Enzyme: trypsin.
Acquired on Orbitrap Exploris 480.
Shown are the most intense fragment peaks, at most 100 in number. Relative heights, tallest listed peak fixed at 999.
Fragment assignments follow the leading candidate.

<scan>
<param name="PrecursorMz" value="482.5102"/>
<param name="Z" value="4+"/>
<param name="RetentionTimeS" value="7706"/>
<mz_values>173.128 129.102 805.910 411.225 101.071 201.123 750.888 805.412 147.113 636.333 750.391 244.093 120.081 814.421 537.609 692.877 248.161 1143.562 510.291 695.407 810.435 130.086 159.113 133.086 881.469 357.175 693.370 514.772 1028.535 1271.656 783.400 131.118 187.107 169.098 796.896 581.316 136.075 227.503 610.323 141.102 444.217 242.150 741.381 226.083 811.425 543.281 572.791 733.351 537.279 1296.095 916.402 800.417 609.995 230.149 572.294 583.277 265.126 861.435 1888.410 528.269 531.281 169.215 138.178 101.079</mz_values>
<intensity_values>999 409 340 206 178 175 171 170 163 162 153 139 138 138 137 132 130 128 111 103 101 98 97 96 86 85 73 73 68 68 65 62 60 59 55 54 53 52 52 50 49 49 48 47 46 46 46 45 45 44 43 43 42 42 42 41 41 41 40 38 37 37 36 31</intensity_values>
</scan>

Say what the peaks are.
147.11: y1
248.16: y2
411.23: y3
510.29: y4
695.41: y5
810.44: y6
881.47: y7
1028.54: y8
514.77: y8++
1143.56: y9
572.29: y9++
1271.66: y10
636.33: y10++
692.88: y11++
750.39: y12++
814.42: y13++
610.00: y15+++
187.11: b2
543.28: b5
129.10: y1-H2O
130.09: y1-NH3
230.15: y2-H2O
741.38: y12-H2O++
805.41: y13-H2O++
805.91: y13-NH3++
169.10: b2-H2O
159.11: a2
173.13: internal SL-CO
201.12: internal SL
242.15: internal LQ
244.09: internal QD
357.18: internal LQD
101.07: immonium Q
120.08: immonium F
136.08: immonium Y
572.79: y9++ iso1
750.89: y12++ iso1

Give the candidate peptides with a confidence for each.
VSLQDIKDFADK[Carbamidomethyl]VYTK
How sure: probable, 90%